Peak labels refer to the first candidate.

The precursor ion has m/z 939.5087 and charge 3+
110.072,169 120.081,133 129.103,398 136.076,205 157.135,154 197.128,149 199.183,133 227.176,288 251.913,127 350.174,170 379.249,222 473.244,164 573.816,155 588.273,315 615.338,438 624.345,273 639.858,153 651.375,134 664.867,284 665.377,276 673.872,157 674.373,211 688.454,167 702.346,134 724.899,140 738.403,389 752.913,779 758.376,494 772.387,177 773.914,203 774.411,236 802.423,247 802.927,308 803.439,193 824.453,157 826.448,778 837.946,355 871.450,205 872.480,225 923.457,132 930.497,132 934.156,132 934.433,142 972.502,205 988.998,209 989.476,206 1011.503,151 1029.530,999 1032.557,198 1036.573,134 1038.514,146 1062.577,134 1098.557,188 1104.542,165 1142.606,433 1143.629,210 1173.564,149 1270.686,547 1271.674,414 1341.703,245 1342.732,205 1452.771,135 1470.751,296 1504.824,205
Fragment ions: 110.072 Imm-H, 129.103 y1-H2O, 136.076 Imm-Y, 197.128 int(PV), 379.249 b3, 473.244 y3, 573.816 b11(2+), 588.273 y4, 615.338 b12-H2O(2+), 624.345 b12(2+), 664.867 b13-H2O(2+), 673.872 b13(2+), 674.373 b13(2+) isotope, 688.454 b6, 738.403 b14(2+), 758.376 y6, 773.914 b15(2+), 774.411 b15(2+) isotope, 802.423 b16(2+), 802.927 b16(2+) isotope, 837.946 b17(2+), 871.450 y7, 972.502 y8, 1011.503 y9-H2O, 1029.530 y9, 1142.606 y10, 1270.686 y12, 1341.703 y13, 1470.751 y14
Sequences that fit:
* HKLPVIAGESNTVEAGALGTIGIDYYK	0.90
Mass error: +10.2 ppm | Share of listed intensity explained: 54% | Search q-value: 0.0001 | Protein: Putative ABC transport system substrate-binding protein (SAMN02745219_02680, A0A1M6JRJ3) | Residues: 246-272 | Measured neutral mass: 2815.504 Da

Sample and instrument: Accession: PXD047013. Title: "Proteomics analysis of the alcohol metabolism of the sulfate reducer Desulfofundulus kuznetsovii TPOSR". The sample analysed here came from Desulfofundulus sp. TPOSR. Experimental condition: strain: TPOSR (DSM 110707); genome: GCF_011393055.1; material: cells; treatment: lactate (20 mM) as electron donor; time: mid-exponential phase. For digestion, trypsin was used. MS instrument: Orbitrap Exploris 480 | fragmentation: HCD.